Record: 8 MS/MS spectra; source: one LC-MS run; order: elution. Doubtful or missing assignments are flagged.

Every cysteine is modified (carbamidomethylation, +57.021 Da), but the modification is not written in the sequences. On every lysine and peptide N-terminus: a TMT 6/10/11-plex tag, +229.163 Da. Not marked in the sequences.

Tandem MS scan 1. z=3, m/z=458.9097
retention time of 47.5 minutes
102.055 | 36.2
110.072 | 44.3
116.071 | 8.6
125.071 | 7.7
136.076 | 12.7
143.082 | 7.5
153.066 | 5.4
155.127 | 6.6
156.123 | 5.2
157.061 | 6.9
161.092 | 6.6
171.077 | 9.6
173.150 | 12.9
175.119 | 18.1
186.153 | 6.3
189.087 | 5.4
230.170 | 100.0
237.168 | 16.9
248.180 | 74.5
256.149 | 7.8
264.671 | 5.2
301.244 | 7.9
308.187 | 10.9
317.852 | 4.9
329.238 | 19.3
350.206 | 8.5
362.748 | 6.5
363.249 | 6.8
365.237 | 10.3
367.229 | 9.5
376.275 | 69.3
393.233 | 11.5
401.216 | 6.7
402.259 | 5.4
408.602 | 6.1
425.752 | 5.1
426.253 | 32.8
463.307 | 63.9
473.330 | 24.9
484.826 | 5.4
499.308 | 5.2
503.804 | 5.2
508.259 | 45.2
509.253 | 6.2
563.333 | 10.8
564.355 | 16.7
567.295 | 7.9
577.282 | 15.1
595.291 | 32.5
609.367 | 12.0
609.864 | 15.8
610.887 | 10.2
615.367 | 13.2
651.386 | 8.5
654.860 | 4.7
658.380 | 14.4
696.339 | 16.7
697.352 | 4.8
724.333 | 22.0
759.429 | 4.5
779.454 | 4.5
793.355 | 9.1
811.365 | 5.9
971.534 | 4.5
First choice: YN[+0.9840]SESTSK
Estimated probability: 99%
Matched peaks: {"imm E": 102.055, "imm Y": 136.076, "tag ion": 230.170, "a1": 365.237, "y1": 376.275, "b1": 393.233, "y2": 463.307, "b2": 508.259, "y3": 564.355, "a3": 567.295, "b3-H2O": 577.282, "b3": 595.291, "y4": 651.386, "a4": 696.339, "b4": 724.333, "b5-H2O": 793.355, "b5": 811.365}

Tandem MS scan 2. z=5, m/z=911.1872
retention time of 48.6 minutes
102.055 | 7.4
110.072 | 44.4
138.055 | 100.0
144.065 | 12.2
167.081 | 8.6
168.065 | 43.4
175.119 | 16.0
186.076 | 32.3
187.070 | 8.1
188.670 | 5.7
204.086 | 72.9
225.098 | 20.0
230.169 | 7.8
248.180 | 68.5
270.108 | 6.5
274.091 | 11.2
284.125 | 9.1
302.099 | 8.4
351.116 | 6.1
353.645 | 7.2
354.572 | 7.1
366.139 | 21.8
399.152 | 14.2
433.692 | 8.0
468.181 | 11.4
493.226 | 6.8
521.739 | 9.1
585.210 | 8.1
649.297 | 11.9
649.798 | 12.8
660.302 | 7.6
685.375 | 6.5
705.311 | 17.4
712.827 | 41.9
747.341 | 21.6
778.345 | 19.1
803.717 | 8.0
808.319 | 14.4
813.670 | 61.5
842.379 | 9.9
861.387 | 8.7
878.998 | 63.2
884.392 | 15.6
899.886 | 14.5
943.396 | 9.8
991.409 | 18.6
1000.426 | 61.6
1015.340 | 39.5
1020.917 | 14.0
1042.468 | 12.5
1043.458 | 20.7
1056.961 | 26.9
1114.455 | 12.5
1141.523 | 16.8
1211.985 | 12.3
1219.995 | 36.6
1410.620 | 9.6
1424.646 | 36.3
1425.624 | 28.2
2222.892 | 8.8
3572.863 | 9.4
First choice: HSQDVSDQGNEEQDSNIPN[+0.9840]GEGEGEEDPGEVGTHSNNQER at M+1
Estimated probability: 90%
Matched peaks: {"imm E": 102.055, "imm H": 110.072, "y1": 175.119, "internal GE": 187.070, "internal HS": 225.098, "tag ion": 230.169, "internal PN[+0.9840]G": 270.108, "internal PGE": 284.125, "internal N[+0.9840]GE": 302.099, "internal PN[+0.9840]GE": 399.152, "y7-H2O^2+": 433.692, "y8^2+": 493.226, "y9^2+": 521.739, "internal PN[+0.9840]GEGE": 585.210, "b10^2+": 649.297, "b10^2+ isotope": 649.798, "y5": 660.302, "b11-NH3^2+": 705.311, "y13^2+": 712.827, "y6": 747.341, "b12^2+": 778.345, "y23^3+": 813.670, "b13^2+": 842.379, "y7": 884.392, "b14^2+": 899.886, "b15^2+": 943.396, "b16-H2O^2+": 991.409, "b16^2+": 1000.426, "y19^2+": 1020.917, "y9": 1042.468, "b17^2+": 1056.961, "y10": 1141.523, "y23^2+": 1219.995, "y13": 1424.646}

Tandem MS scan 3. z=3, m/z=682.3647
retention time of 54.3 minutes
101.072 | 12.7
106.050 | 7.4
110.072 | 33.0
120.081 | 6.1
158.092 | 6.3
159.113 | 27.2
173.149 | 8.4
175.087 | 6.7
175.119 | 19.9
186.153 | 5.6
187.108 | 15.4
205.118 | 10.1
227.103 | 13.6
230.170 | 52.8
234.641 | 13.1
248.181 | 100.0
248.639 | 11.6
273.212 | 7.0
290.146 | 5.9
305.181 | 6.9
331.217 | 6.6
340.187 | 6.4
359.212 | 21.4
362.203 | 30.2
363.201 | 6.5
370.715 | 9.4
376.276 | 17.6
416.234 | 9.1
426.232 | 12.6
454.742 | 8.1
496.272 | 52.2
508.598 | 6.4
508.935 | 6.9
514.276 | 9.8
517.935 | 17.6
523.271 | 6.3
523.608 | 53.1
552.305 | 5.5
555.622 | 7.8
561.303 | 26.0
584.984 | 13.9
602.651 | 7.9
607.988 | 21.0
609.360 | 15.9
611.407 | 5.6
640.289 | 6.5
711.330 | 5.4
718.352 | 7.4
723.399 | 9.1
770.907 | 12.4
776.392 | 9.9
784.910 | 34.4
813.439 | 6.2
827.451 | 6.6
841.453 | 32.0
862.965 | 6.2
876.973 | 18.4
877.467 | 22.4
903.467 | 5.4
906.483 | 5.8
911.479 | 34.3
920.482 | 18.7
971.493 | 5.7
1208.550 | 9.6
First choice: unassigned

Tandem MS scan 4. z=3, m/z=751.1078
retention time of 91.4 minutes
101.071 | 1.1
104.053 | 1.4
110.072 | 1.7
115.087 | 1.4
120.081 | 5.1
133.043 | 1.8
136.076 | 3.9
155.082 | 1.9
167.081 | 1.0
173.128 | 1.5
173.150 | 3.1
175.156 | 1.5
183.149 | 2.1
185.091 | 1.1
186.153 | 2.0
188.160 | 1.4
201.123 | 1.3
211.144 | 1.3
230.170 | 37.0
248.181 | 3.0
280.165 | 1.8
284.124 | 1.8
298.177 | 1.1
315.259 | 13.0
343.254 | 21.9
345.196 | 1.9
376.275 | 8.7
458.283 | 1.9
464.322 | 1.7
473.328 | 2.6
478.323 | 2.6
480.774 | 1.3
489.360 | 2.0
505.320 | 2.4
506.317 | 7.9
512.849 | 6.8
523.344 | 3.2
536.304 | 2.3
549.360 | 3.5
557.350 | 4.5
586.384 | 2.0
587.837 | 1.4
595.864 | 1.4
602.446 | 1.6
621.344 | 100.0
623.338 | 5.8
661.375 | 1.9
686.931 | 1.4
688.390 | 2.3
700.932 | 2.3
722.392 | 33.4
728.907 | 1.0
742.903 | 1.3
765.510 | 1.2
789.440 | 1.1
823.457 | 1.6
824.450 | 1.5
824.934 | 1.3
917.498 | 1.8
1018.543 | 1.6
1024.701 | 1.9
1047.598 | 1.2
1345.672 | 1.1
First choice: DEKELTFYYLIK at M+2
Estimated probability: 90%
Matched peaks: {"imm F": 120.081, "imm Y": 136.076, "tag ion": 230.170, "b1": 345.196, "y1": 376.275, "b4^2+": 480.774, "y2": 489.360, "b6^2+": 587.837, "y3": 602.446, "b7^2+": 661.375, "b8^2+": 742.903, "y4": 765.510, "b9^2+": 824.450}

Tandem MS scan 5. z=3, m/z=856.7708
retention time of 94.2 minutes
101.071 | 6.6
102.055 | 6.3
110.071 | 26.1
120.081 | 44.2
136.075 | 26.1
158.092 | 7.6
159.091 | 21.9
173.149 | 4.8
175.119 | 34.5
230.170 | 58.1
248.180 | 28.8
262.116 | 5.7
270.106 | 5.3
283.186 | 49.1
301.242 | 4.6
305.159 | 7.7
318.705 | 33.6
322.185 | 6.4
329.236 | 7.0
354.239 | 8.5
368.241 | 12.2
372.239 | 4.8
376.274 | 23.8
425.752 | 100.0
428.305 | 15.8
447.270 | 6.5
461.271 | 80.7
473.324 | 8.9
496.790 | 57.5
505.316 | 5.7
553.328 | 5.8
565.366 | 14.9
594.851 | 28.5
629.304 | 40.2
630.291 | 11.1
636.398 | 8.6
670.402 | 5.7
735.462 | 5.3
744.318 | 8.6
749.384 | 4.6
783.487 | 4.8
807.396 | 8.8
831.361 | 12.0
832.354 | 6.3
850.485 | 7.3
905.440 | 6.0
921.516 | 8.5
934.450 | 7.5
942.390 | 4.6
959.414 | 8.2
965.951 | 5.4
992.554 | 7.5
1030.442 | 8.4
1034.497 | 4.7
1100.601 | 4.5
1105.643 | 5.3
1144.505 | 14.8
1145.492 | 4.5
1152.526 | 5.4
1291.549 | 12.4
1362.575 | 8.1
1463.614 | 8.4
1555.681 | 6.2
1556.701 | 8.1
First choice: VVHAVDAALTAFNAQSN[+0.9840]GSYFR
Estimated probability: 98%
Matched peaks: {"imm Q": 101.071, "imm H": 110.071, "imm F": 120.081, "imm Y": 136.075, "y1-NH3": 158.092, "y1": 175.119, "tag ion": 230.170, "internal FN": 262.116, "b3^2+": 283.186, "a1": 301.242, "y2-NH3": 305.159, "b4^2+": 318.705, "y2": 322.185, "b1": 329.236, "b5^2+": 368.241, "b6^2+": 425.752, "b2": 428.305, "b7^2+": 461.271, "b8^2+": 496.790, "b9^2+": 553.328, "b3": 565.366, "b10-H2O^2+": 594.851, "y5": 629.304, "b4": 636.398, "b5": 735.462, "y6": 744.318, "y7": 831.361, "b6": 850.485, "b7": 921.516, "y8-NH3": 942.390, "y8": 959.414, "b8": 992.554, "y9": 1030.442, "b9": 1105.643, "y10": 1144.505, "y11": 1291.549, "y12": 1362.575}

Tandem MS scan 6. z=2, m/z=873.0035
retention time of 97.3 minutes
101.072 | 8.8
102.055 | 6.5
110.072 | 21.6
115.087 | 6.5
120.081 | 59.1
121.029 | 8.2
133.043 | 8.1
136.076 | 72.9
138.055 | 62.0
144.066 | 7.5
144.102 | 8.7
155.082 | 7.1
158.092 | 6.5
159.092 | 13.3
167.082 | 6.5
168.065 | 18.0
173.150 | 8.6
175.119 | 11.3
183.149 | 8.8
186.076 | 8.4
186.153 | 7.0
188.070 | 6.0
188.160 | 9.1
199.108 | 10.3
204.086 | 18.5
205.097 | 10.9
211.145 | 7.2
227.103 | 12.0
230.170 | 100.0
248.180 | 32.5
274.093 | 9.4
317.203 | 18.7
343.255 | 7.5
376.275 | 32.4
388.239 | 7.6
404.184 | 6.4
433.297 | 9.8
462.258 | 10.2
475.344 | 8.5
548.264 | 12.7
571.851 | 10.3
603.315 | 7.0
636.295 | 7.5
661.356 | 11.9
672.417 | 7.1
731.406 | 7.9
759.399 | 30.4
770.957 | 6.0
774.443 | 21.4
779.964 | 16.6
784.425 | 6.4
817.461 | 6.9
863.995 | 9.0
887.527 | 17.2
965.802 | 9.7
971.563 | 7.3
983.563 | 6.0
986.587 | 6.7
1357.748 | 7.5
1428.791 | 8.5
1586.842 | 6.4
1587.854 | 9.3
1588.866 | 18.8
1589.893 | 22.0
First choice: SACLLLVRPLSTW
Estimated probability: 99%
Matched peaks: {"imm C(cam)": 133.043, "imm W": 159.092, "y1": 205.097, "tag ion": 230.170, "b1": 317.203, "b2": 388.239, "b3": 548.264, "b8^2+": 571.851, "y5": 603.315, "b4": 661.356, "b12^2+": 770.957, "b5": 774.443, "prec-H2O^2+": 863.995, "b6": 887.527, "y8": 971.563, "b7": 986.587, "y11": 1357.748, "y12": 1428.791}

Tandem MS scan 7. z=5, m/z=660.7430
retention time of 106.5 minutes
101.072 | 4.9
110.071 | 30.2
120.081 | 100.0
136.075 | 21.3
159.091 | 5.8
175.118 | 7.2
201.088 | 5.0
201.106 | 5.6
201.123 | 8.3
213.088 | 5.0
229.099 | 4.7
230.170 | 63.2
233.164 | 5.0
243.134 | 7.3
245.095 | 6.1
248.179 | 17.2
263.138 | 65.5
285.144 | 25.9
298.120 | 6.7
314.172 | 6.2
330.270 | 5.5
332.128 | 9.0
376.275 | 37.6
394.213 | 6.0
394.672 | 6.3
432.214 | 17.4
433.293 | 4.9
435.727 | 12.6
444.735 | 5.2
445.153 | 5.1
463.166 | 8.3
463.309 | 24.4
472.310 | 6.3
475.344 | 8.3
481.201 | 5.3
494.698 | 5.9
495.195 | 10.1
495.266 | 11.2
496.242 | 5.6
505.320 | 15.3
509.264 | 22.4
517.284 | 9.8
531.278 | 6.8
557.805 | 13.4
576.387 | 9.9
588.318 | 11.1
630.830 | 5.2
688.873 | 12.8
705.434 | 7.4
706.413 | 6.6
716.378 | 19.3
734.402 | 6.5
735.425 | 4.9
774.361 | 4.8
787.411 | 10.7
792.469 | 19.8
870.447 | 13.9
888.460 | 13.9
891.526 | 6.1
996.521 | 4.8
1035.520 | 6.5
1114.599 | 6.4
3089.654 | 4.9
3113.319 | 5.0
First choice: GTEAAGATFLEAIPMSM[+15.9949]PPSVDFNKPF
Estimated probability: 50%
Runners-up: GTEAAGATFLEAIPM[+15.9949]SMPPSVDFNKPF (30%); none of these (20%)
Matched peaks, assuming the first: {"imm F": 120.081, "tag ion": 230.170, "y2": 263.138, "internal LEA": 314.172, "internal SM[+15.9949]P": 332.128, "internal PMSM[+15.9949]": 463.166, "internal PPSVD": 496.242, "b3": 517.284, "b4": 588.318, "y10^2+": 688.873, "b6": 716.378, "internal DFNK": 734.402, "b7": 787.411, "b8-H2O": 870.447, "b8": 888.460, "y6": 996.521, "b9": 1035.520}

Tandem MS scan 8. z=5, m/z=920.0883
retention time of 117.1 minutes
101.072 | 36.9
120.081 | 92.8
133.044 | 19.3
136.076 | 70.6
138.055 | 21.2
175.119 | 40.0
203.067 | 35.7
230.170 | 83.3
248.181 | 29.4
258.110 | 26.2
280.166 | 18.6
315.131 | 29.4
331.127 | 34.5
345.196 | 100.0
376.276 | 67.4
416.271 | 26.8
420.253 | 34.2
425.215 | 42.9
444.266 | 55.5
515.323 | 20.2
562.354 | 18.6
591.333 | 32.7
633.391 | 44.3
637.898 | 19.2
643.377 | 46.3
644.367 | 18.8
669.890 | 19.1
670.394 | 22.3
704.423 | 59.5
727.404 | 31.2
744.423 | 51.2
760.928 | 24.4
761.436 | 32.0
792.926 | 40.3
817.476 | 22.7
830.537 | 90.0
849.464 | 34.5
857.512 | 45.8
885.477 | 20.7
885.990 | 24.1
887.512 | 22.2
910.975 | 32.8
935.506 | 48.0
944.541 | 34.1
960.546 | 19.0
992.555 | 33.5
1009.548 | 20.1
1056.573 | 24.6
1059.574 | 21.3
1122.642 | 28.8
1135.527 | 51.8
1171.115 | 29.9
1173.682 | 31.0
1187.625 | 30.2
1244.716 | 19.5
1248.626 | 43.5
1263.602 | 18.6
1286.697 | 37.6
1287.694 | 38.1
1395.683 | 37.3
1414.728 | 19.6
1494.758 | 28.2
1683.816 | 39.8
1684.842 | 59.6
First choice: WVQTLSDQVQEGVLN[+0.9840]TQVTQELTALMDETM[+15.9949]KEVK
Estimated probability: 35%
Runners-up: WVQTLSDQVQEGVLNTQVTQELTALMDETM[+15.9949]KEVK at M+1 (30%); WVQTLSDQVQ[+0.9840]EGVLNTQVTQELTALMDETM[+15.9949]KEVK (10%); WVQTLSDQVQEGVLNTQ[+0.9840]VTQELTALMDETM[+15.9949]KEVK (5%); none of these (20%)
Matched peaks, assuming the first: {"imm Q": 101.072, "tag ion": 230.170, "internal QEG": 315.131, "internal SDQ": 331.127, "y1": 376.276, "b2": 515.323, "b3": 643.377, "y7^2+": 669.890, "y7^2+ isotope": 670.394, "y8^2+": 727.404, "b4": 744.423, "y9-CH4SO^2+": 760.928, "y9-CH4SO^2+ isotope": 761.436, "y9^2+": 792.926, "y10^2+": 849.464, "b5": 857.512, "y12^2+": 935.506, "b6": 944.541, "y14^2+": 1056.573, "b7": 1059.574, "y16^2+": 1171.115, "b8": 1187.625, "b9": 1286.697, "b9 isotope": 1287.694}

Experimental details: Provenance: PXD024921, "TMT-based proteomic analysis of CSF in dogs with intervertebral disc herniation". Origin (species): Canis lupus familiaris. Recorded for this sample: material: cerebrospinal fluid; multiplexed groups: intervertebral disc herniation and healthy control, with pooled internal standard. Digestion enzyme: trypsin. Note that the instrument was Q Exactive Plus.